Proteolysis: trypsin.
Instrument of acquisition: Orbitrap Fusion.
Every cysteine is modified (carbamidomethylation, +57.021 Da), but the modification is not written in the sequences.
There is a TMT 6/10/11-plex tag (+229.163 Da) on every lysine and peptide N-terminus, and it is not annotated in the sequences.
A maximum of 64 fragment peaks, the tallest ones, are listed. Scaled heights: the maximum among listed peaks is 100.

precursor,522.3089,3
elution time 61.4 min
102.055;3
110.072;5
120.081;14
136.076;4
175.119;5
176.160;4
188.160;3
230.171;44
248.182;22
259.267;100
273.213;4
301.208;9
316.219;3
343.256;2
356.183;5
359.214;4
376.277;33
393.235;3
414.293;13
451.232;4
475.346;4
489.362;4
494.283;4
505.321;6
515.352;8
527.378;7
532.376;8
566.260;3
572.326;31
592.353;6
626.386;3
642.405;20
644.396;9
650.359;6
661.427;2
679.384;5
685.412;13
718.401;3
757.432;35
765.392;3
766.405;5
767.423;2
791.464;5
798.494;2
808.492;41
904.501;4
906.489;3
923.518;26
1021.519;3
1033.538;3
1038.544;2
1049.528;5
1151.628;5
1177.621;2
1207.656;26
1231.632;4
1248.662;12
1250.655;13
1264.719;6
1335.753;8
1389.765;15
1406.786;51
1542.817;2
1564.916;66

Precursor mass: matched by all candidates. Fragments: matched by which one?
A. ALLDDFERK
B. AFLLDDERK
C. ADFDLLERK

A: ALLDDFERK.

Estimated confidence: very strong, 99%
Fragment annotation:
102.055 → imm E
120.081 → imm F
230.171 → intact tag
273.213 → a1+
301.208 → b1+
376.277 → y1+
414.293 → b2+
515.352 → y2-NH3+
527.378 → b3+
532.376 → y2+
642.405 → b4+
644.396 → y3-NH3+
661.427 → y3+
757.432 → b5+
791.464 → y4-NH3+
808.492 → y4+
904.501 → b6+
906.489 → y5-NH3+
923.518 → y5+
1021.519 → y6-NH3+
1033.538 → b7+
1038.544 → y6+
1151.628 → y7+
1264.719 → y8+
1564.916 → prec+
Probable second peptide in the scan: INDLLSSSEK (3+), giving y2+ 505.321, b3+ 572.326, y3+ 592.353, y4+ 679.384, b4+ 685.412, b5+ 798.494